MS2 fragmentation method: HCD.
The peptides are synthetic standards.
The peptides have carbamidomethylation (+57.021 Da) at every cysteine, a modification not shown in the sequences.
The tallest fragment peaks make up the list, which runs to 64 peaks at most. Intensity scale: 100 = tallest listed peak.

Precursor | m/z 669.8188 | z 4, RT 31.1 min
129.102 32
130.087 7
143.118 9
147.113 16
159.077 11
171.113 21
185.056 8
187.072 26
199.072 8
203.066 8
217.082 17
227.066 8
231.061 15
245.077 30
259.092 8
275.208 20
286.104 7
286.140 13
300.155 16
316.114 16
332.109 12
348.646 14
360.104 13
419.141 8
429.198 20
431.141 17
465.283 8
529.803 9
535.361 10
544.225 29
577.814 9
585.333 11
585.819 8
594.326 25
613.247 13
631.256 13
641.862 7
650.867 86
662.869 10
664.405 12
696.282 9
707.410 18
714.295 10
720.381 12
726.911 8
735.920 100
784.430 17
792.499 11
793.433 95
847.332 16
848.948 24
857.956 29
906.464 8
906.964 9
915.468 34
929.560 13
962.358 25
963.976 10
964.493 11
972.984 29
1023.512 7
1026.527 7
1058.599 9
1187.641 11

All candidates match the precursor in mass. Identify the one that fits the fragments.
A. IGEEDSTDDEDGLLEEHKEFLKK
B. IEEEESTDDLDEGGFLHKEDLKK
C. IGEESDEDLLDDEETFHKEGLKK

A, peptide IGEEDSTDDEDGLLEEHKEFLKK. b and y ions that find a matching peak: 26 for A, 2 for B and 7 for C.

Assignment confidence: very strong
Interpreted peaks:
129.10: y1-H2O+
130.09: y1-NH3+
143.12: a2+
147.11: y1+
159.08: internal-GE-CO
171.11: b2+
185.06: internal-DS-H2O
187.07: internal-GE
199.07: internal-TD-H2O
203.07: internal-DS
217.08: internal-TD
227.07: internal-ED-H2O
231.06: internal-DD
245.08: internal-ED
259.09: internal-EE
275.21: y2+
286.14: internal-DGL
300.16: b3+
316.11: internal-GEE
332.11: internal-EDS
360.10: internal-DDE
419.14: internal-DSTD
429.20: b4+
431.14: internal-GEED
465.28: y7++
529.80: y8++
535.36: y4+
544.23: b5+
594.33: y9++
613.25: b6-H2O+
631.26: b6+
641.86: y10-H2O++
650.87: y10++
664.41: y5+
707.41: y11++
714.30: b7-H2O+
726.91: y12-H2O++
735.92: y12++
784.43: y13-H2O++
792.50: y6+
793.43: y13++
847.33: b8+
848.95: y14-H2O++
857.96: y14++
906.46: y15-H2O++
906.96: y15-NH3++
915.47: y15++
929.56: y7+
962.36: b9+
963.98: y16-H2O++
972.98: y16++
1023.51: y17++
1058.60: y8+
1187.64: y9+